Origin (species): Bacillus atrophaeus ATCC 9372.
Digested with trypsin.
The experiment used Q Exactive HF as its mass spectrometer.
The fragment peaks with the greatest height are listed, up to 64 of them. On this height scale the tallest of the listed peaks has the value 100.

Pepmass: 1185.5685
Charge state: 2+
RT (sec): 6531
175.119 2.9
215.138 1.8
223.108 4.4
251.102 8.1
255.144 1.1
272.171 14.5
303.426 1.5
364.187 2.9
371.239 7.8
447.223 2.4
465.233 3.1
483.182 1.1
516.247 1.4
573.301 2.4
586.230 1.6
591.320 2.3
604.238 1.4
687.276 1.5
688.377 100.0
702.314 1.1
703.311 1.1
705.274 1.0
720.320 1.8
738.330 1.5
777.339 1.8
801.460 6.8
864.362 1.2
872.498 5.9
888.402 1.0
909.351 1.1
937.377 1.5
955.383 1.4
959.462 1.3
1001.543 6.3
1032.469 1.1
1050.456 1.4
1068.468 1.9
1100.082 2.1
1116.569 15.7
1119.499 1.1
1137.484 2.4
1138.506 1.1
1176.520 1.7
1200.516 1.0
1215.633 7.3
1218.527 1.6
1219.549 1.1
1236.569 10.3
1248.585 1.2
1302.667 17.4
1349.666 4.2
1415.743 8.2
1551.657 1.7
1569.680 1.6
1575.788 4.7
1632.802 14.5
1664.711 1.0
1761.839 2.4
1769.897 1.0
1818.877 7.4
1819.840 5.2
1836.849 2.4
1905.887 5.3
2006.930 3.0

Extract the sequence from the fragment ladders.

The precursor at m/z 1185.5685, charge 2+, has a neutral mass of 2369.122 Da.

y fragments, read from the C-terminus, starting with one water and one proton (19.018):
y1 175.119: +156.101 = R
y2 272.171: +97.052 = P
y3 371.239: +99.068 = V
y5 591.320: +220.081 = perhaps G + Y (order unknown)
y6 688.377: +97.057 = P
y7 801.460: +113.083 = L/I
y8 872.498: +71.038 = A
y9 1001.543: +129.045 = E
y10 1116.569: +115.026 = D
y11 1215.633: +99.064 = V
y12 1302.667: +87.034 = S
y13 1415.743: +113.076 = L/I
y14 1575.788: +160.045 = C(+57.02)
y15 1632.802: +57.014 = G
y16 1761.839: +129.037 = E
y17 1818.877: +57.038 = G
Step from the last y ion to MH+: 551.25 = an unresolved gap

We read the b series from the N-terminus, starting from a proton (1.007):
b2 251.102: +250.095 = perhaps S + Y (order unknown)
b3 364.187: +113.085 = L/I
b4 465.233: +101.046 = T
b ion 738.330: +273.097 = perhaps C(+57.02) + L/I, or S + W (order unknown)
b ion 955.383: +217.053 = perhaps C(+57.02) + G (order unknown)
b ion 1068.468: +113.085 = L/I
b ion 1569.680: +501.212 = an unresolved gap
b ion 1836.849: +267.169 = an unresolved gap

Between the cleavages of b 465.233 and y 1818.877, by the precursor mass: 87.03 = S
Between the cleavages of b 1836.849 and y 591.320, by the precursor mass: 57.03 = G
Between the cleavages of b 1836.849 and y 371.239, by the precursor mass: 163.05 = Y

Combined: {250.095}LTSGEGC[Carbamidomethyl]LSVDEALPGYVPR. These steps give only the mass of each gap. Mass does not tell L from I, so L stands for either.

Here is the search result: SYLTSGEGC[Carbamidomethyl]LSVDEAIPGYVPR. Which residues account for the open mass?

250.095: SY, 250.095 by calculation
The peptide's calculated mass is 2369.121 Da.

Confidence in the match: almost certain
Matched peaks: y6 (688.377), y12 (1302.667), y10 (1116.569), y15 (1632.802), y2 (272.171), b12-18 (1236.569), y13 (1415.743), b2 (251.102), y3 (371.239), y17 (1818.877), y11 (1215.633), y7 (801.460), y9 (1001.543), y8 (872.498), y18 (1905.887), y14 (1575.788), a2 (223.108), b4 (465.233), y19 (2006.930), y1 (175.119), b3 (364.187), y16 (1761.839), b11-18 (1137.484), b18 (1836.849), b4-18 (447.223), y5 (591.320), b10 (1068.468), b8-18 (777.339), b7-18 (720.320), int LT (215.138), b15-18 (1551.657), b15 (1569.680), b9-18 (937.377), b7 (738.330), b10-18 (1050.456), b9 (955.383), y2-17 (255.144)